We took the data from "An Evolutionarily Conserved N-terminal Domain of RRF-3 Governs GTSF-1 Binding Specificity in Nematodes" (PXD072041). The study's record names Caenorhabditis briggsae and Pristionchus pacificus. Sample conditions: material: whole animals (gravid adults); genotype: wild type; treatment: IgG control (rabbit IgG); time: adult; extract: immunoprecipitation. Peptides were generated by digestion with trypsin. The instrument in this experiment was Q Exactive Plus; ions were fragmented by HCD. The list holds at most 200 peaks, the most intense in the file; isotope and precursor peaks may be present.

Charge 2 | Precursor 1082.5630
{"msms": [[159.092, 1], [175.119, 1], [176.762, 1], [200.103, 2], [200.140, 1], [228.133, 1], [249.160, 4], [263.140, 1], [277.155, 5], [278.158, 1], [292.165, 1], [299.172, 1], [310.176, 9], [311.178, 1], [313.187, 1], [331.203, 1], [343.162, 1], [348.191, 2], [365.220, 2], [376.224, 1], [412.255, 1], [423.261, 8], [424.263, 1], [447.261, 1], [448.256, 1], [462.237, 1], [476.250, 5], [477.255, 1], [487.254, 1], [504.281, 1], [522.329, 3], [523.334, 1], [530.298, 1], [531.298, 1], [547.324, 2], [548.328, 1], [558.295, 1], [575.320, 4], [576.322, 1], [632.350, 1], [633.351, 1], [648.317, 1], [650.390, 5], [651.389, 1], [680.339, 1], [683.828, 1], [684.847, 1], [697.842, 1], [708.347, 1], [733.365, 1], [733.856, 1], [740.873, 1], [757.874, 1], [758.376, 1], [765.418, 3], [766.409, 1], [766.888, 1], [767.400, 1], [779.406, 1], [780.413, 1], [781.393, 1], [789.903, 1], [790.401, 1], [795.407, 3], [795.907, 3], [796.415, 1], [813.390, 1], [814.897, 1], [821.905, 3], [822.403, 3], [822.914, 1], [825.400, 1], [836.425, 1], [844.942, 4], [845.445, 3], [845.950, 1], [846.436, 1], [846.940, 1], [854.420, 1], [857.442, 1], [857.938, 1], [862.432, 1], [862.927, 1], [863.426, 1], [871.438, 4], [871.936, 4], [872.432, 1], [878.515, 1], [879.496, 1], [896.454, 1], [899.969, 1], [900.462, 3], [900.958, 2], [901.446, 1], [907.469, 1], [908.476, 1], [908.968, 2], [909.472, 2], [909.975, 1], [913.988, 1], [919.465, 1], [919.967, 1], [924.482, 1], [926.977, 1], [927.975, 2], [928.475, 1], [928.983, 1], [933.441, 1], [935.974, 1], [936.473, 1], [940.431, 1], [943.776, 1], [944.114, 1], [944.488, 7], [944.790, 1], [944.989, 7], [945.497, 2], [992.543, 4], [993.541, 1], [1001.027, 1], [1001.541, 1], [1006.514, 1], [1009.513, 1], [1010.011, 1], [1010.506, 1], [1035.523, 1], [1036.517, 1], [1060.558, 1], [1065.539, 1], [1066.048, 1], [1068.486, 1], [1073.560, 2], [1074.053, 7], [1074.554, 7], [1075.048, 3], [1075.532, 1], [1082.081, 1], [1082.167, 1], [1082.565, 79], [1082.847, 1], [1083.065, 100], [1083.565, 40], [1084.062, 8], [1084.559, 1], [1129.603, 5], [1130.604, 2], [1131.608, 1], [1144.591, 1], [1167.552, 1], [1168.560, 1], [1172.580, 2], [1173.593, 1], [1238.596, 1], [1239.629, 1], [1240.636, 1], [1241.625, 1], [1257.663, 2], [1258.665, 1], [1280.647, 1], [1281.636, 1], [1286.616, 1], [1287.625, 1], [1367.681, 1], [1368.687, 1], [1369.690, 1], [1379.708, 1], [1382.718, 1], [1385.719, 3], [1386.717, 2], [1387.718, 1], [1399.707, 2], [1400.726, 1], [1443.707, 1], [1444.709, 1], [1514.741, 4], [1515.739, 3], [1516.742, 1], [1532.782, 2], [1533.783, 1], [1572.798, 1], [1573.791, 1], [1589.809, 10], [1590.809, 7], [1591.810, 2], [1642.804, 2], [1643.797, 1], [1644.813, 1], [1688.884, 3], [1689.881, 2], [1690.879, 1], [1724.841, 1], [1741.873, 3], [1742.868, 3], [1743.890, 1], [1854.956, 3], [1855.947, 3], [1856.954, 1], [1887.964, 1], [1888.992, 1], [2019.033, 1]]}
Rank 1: YLAQVGFQQHNIDQVLYK
Estimated confidence: very high
Molecular formula: C100H150N26O28; Precursor mass error: +0.1 ppm; Explained intensity: 91%; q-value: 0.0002; From protein: Vitellogenin domain-containing protein (WBGene00100067, A0A2A6B338); Neutral mass: 2163.111 Da; Order taken from the database: none
Annotation: 200.103: AQ internal, 200.140: QV-28 internal, 228.133: QV internal, 249.160: a2, 277.155: b2, 278.158: b2 M+1, 292.165: y2-18, 299.172: AQV internal, 310.176: y2, 311.178: y2 M+1, 313.187: LAQ internal, 343.162: NID internal, 348.191: b3, 376.224: VLY internal, 412.255: LAQV internal, 423.261: y3, 424.263: y3 M+1, 448.256: a4, 476.250: b4, 477.255: b4 M+1, 504.281: QVLY internal, 522.329: y4, 523.334: y4 M+1, 547.324: a5, 548.328: a5 M+1, 558.295: b5-17, 575.320: b5, 576.322: b5 M+1, 632.350: b6, 633.351: b6 M+1, 650.390: y5, 651.389: y5 M+1, 684.847: y11-17^2, 757.874: b13^2, 758.376: y12-17^2, 765.418: y6, 766.888: y12^2, 779.406: b7, 780.413: b7 M+1, 795.407: y13^2, 795.907: y13^2 M+1, 796.415: y13^2 M+2, 813.390: b14-17^2, 821.905: b14^2, 822.403: b14^2 M+1, 836.425: y14-17^2, 844.942: y14^2, 845.445: y14^2 M+1, 845.950: y14^2 M+2, 862.432: b15-18^2, 862.927: b15-17^2, 863.426: b15-17^2 M+1, 871.438: b15^2, 871.936: b15^2 M+1, 872.432: b15^2 M+2, 899.969: y15-18^2, 900.462: y15-17^2, 900.958: y15-17^2 M+1, 907.469: b8, 908.476: b8 M+1, 908.968: y15^2, 909.472: y15^2 M+1, 909.975: y15^2 M+2, 919.465: b16-17^2, 919.967: b16-17^2 M+1, 927.975: b16^2, 928.475: b16^2 M+1, 928.983: b16^2 M+2, 935.974: y16-17^2, 936.473: y16-17^2 M+1, 944.488: y16^2, 944.989: y16^2 M+1, 945.497: y16^2 M+2, 992.543: y8, 993.541: y8 M+1, 1001.027: y17^2, 1009.513: b17^2, 1010.011: b17^2 M+1, 1010.506: b17^2 M+2, 1035.523: b9, 1073.560: precursor-18^2, 1074.053: precursor-17^2, 1074.554: precursor-17^2 M+1, 1075.048: precursor-17^2 M+2, 1082.565: precursor^2, 1083.065: precursor^2 M+1, 1083.565: precursor^2 M+2, 1084.062: precursor^2 M+3, 1129.603: y9, 1130.604: y9 M+1, 1131.608: y9 M+2, 1144.591: a10, 1172.580: b10, 1173.593: b10 M+1, 1240.636: y10-17, 1257.663: y10, 1258.665: y10 M+1, 1286.616: b11, 1287.625: b11 M+1, 1368.687: y11-17, 1369.690: y11-17 M+1, 1385.719: y11, 1386.717: y11 M+1, 1387.718: y11 M+2, 1399.707: b12, 1514.741: b13, 1515.739: b13 M+1, 1516.742: b13 M+2, 1532.782: y12, 1533.783: y12 M+1, 1572.798: y13-17, 1573.791: y13-17 M+1, 1589.809: y13, 1590.809: y13 M+1, 1591.810: y13 M+2, 1642.804: b14, 1643.797: b14 M+1, 1644.813: b14 M+2, 1688.884: y14, 1689.881: y14 M+1, 1690.879: y14 M+2, 1724.841: b15-17, 1741.873: b15, 1742.868: b15 M+1, 1854.956: b16, 1855.947: b16 M+1, 1856.954: b16 M+2, 1887.964: y16